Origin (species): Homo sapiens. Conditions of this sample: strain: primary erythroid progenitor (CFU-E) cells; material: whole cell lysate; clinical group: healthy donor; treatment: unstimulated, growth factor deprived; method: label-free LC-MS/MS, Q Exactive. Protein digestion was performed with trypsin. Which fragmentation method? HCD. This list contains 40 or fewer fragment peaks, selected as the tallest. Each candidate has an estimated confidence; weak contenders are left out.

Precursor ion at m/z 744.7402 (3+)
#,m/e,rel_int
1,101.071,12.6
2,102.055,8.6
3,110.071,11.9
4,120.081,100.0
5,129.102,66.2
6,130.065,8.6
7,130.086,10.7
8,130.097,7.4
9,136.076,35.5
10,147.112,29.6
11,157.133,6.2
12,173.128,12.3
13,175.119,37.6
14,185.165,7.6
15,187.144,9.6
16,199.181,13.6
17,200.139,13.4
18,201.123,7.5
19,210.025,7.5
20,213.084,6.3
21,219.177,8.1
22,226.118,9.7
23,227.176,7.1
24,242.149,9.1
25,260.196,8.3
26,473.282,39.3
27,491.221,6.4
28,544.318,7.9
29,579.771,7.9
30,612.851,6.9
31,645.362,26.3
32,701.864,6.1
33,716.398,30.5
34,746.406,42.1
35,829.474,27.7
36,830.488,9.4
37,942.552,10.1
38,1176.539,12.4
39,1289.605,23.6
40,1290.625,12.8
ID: KLDEQQEFSAIILATAGLQR at M+1 (90%)
Modifications: none
Bond coverage: 8 of 19
Marked peaks: 120.081 = immonium F, 473.282 = y(4), 175.119 = y(1), 716.398 = y(7), 829.474 = y(8), 645.362 = y(6), 1289.605 = b(11), 199.181 = internal II-CO, 101.071 = immonium Q, 1176.539 = b(10), 942.552 = y(9), 242.149 = internal LQ, 102.055 = immonium E, 579.771 = b(10)-H2O++, 544.318 = y(5), 227.176 = internal II, 701.864 = b(12)++